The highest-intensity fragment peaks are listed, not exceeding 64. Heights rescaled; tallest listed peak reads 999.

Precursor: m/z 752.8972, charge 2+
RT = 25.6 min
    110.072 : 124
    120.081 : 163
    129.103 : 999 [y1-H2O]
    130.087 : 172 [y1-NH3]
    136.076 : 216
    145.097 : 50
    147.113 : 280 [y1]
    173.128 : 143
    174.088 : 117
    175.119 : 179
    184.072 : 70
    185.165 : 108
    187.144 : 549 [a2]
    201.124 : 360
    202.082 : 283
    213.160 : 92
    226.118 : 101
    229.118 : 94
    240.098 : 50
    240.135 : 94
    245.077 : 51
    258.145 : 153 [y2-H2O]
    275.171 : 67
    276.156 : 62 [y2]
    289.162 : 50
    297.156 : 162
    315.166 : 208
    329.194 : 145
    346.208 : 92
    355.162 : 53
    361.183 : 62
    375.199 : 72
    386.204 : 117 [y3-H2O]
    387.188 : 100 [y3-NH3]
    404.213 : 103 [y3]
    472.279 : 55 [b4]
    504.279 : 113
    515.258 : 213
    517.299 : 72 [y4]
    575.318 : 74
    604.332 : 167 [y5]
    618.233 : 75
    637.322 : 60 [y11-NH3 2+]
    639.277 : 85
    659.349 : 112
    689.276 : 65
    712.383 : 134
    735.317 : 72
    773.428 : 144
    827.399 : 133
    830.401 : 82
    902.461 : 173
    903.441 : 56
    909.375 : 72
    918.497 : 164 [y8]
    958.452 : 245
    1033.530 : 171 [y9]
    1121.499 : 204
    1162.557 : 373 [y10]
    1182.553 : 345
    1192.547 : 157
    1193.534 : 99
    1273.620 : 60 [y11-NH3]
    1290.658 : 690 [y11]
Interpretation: TIKEDSNLSLQEK
Reliability: confident
Chemical formula: C63H109N17O25
Error: +1.2 ppm
Backbone bonds with an ion: 9 of 12
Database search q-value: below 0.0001
Likely co-fragmented peptide: NSIAYMDHASGNVK, charge 2, m/z 753.85; its peaks: 202.08 -> b2, 315.17 -> b3, 504.28 -> y5, 575.32 -> y6, 827.40 -> y8, 1192.55 -> y11

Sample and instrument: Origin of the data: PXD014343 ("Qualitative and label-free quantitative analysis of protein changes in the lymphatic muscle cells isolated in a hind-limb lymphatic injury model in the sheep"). The sample under study is from Ovis aries. Sample conditions: material: primary lymphatic muscle cells (cultured); medium: DMEM high glucose with 10% fetal bovine serum; pooling: cells pooled from three sheep by leg of origin. The protease used was trypsin. Instrument = Q Exactive.